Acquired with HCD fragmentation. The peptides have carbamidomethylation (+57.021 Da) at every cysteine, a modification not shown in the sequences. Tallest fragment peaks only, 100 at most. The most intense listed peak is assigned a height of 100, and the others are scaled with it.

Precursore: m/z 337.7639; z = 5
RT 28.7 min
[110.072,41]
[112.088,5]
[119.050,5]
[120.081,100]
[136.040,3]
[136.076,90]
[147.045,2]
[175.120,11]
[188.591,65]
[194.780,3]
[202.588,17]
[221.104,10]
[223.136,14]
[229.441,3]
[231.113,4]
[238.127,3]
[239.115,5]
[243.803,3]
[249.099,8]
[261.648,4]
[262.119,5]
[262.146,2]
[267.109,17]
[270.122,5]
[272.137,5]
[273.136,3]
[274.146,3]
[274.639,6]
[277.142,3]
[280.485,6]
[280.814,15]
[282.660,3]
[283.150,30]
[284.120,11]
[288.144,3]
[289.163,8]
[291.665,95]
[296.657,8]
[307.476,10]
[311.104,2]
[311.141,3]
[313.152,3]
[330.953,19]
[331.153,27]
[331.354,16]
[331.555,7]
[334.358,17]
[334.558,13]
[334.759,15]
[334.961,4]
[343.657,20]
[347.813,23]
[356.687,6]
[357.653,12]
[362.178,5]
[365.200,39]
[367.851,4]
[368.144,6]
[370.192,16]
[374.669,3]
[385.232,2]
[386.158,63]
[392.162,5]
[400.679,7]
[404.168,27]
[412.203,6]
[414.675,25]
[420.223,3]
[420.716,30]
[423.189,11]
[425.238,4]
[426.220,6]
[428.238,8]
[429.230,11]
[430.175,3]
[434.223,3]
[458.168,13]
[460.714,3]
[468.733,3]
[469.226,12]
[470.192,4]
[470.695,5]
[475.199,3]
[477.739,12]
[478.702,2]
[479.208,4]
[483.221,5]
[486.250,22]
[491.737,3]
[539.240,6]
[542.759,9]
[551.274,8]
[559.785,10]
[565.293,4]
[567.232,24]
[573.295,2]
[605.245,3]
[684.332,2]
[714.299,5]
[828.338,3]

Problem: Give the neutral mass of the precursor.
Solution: By the relation M = (m/z − 1.00728) × 5, M is 1683.783 Da.

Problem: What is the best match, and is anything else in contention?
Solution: HEHYFNQFHRRN
How sure: very strong, 99%
Also possible: none found

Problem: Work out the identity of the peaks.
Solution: 289.163 (y(2)), 223.136 (y(3)++), 291.665 (y(4)++), 194.780 (y(4)+++), 365.200 (y(5)++), 243.803 (y(5)+++), 429.230 (y(6)++), 486.250 (y(7)++), 559.785 (y(8)++), 267.109 (b(2)), 404.168 (b(3)), 202.588 (b(3)++), 567.232 (b(4)), 284.120 (b(4)++), 714.299 (b(5)), 357.653 (b(5)++), 828.338 (b(6)), 414.675 (b(6)++), 478.702 (b(7)++), 272.137 (y(2)-NH3), 428.238 (y(3)-NH3), 565.293 (y(4)-NH3), 283.150 (y(4)-NH3++), 356.687 (y(5)-NH3++), 420.716 (y(6)-NH3++), 477.739 (y(7)-NH3++), 551.274 (y(8)-NH3++), 249.099 (b(2)-H2O), 386.158 (b(3)-H2O), 470.192 (b(7)-NH3++), 239.115 (a(2)), 539.240 (a(4)), 334.358 (prec-NH3^5), 262.119 (int FN), 311.141 (int YF), 430.175 (int EHY), 110.072 (imm(H)), 112.088 (imm(R-NH3)), 120.081 (imm(F)), 136.076 (imm(Y)), 334.558 (prec-NH3^5 13C), 334.759 (prec-NH3^5 13C2), 334.961 (prec-NH3^5 13C3)